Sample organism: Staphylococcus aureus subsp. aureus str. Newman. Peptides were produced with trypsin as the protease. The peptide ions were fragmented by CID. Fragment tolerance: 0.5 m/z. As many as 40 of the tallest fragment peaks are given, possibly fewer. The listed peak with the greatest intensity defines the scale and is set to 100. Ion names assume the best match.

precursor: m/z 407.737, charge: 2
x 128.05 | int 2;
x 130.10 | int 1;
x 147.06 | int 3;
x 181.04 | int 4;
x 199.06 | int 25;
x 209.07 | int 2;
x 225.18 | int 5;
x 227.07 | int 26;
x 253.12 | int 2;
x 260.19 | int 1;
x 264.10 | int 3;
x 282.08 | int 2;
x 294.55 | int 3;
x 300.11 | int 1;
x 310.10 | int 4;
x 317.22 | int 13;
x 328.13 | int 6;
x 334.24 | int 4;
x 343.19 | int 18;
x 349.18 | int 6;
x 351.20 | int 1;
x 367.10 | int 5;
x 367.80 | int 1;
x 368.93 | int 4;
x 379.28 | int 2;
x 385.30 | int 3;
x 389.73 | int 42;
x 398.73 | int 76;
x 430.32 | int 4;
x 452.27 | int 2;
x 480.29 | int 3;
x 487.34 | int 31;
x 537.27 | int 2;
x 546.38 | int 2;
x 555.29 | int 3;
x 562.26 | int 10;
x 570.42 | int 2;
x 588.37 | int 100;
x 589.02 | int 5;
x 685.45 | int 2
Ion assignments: none
Ranking: unidentified
Observed mass: 813.459 Da